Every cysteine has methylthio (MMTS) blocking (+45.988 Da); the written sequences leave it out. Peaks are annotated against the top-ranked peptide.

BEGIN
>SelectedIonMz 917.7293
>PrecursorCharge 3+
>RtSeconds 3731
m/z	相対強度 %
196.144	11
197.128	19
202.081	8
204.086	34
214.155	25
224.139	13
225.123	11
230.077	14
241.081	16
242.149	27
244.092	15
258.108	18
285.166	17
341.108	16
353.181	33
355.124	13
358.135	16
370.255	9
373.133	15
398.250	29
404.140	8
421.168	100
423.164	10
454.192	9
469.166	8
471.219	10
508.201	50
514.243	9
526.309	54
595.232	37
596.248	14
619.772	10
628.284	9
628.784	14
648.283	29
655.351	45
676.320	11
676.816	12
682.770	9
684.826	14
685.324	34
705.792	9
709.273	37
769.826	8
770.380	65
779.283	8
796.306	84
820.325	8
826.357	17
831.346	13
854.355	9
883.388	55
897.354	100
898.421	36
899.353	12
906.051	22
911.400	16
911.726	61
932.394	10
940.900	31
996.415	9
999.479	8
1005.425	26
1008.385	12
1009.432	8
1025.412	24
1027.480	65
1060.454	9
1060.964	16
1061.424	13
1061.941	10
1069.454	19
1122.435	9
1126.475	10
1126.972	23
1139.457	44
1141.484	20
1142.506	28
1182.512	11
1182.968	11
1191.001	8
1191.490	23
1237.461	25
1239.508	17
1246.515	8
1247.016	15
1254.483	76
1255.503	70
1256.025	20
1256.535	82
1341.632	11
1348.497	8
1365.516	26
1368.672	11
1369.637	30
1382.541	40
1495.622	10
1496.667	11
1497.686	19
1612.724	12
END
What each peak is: 421.168 (y_3 +PCR), 508.201 (y_4 +S), 595.232 (y_5 +S), 709.273 (y_6 +N), 796.306 (y_7 +S), 897.354 (y_8 +T), 1025.412 (y_9 +Q), 1139.457 (y_10 +N), 1254.483 (y_11 +D), 1382.541 (y_12 +Q), 1495.622 (y_13 +L), 285.166 (b_2 +RQ), 398.250 (b_3 +L), 526.309 (b_4 +Q), 655.351 (b_5 +E), 770.380 (b_6 +D), 1027.480 (b_8 +QE), 514.243 (b_8++), 1142.506 (b_9 +N[Deamidated]), 628.784 (b_10++ +N), 1369.637 (b_11 +L), 685.324 (b_11++), 1497.686 (b_12 +Q), 1612.724 (b_13 +D), 404.140 (y_3-NH3), 779.283 (y_7-NH3), 1008.385 (y_9-NH3), 1122.435 (y_10-NH3), 1237.461 (y_11-NH3), 1365.516 (y_12-NH3), 682.770 (y_12-H2O++), 619.772 (b_10-H2O++), 676.320 (b_11-H2O++), 370.255 (a_3), 999.479 (a_8), 1341.632 (a_11), 911.726 (prec-H2O+++), 202.081 (int. SN), 214.155 (int. QL-CO), 230.077 (int. N[Deamidated]N), 242.149 (int. QL), 244.092 (int. DQ), 258.108 (int. QE), 355.124 (int. QED-H2O), 358.135 (int. QDN), 373.133 (int. QED), 471.219 (int. N[Deamidated]NLQ), 676.816 (b_11-H2O++ isotope)
Best candidate: RQLQEDQEN[Deamidated]NLQDNQTSNSSPCR (very likely)
Intensity explained: 60%
Backbone bonds with an ion: 18 of 22
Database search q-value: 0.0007

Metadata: The sample was taken from Homo sapiens. The study identifies PHF3 as a reader of the phosphorylated RNA polymerase II C-terminal domain and a regulator of transcription and mRNA stability. This dataset maps the PHF3 interactome: FLAG-tagged PHF3 was transiently expressed in HEK293T cells and immunoprecipitated with anti-FLAG beads, with empty-vector immunoprecipitations as controls, across several independent experiments. Recorded for this sample: strain: HEK293T; material: cells (anti-FLAG immunoprecipitate); time: 48 h after transfection. The peptides come from proteins digested with trypsin. Data were collected with HCD fragmentation on Q Exactive.